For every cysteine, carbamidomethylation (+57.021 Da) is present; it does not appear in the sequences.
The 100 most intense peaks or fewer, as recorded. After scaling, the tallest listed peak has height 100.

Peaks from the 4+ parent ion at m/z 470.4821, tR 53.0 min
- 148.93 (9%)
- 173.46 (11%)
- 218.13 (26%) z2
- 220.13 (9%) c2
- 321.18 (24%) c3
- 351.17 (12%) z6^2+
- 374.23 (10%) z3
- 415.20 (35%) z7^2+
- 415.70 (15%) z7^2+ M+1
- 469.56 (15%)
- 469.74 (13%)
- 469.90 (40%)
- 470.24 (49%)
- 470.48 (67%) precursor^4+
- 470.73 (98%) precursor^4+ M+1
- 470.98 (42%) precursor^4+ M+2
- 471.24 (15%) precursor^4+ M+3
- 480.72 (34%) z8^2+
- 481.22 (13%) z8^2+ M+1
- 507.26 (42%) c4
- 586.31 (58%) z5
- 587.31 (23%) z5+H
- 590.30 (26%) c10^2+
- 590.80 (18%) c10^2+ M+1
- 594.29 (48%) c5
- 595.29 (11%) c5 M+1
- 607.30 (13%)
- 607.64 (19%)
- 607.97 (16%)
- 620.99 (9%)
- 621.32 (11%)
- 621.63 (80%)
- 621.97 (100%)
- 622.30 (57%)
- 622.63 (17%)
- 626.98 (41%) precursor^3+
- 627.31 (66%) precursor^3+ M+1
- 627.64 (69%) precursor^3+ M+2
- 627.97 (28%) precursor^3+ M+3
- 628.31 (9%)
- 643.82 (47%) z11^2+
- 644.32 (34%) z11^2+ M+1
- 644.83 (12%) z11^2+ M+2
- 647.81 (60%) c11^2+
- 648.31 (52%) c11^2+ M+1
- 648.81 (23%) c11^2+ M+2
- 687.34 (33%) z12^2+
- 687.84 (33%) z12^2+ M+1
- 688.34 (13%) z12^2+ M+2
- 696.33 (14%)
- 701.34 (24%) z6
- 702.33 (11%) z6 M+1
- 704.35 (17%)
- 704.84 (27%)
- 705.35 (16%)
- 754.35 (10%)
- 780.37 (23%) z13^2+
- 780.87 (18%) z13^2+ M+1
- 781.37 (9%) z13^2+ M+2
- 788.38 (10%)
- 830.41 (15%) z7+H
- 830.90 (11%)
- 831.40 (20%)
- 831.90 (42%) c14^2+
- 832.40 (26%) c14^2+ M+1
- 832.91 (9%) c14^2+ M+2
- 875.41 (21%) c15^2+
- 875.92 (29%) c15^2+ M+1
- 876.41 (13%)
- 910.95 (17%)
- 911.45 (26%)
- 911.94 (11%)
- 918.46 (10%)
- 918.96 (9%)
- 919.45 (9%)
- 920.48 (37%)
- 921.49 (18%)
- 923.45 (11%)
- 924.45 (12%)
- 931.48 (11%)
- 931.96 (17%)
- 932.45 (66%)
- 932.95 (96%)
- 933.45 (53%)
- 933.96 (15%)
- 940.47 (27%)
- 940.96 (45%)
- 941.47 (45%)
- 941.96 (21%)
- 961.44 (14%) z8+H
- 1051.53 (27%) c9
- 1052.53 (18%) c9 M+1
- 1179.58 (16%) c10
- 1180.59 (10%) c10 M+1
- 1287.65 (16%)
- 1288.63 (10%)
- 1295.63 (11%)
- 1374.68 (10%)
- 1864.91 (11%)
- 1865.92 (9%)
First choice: TTTWSKPTMQDDPRSK
Estimated confidence: 99%
Modifications: none | Calculated mass: 1877.8942 Da | Intensity explained: 54% | Cleavages seen: 11 of 15 | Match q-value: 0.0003 | Protein's organism: Mus musculus

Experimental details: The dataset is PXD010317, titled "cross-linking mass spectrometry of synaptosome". The sample analysed here came from Mus musculus. Conditions of this sample: run type: fraction series; strain: C57BL/6; material: cerebellum; extract: synaptosome fraction; treatment: DSSO cross-linking; fraction: SCX fraction 18. For digestion, trypsin was used. Measured on LTQ Orbitrap Elite (ETD).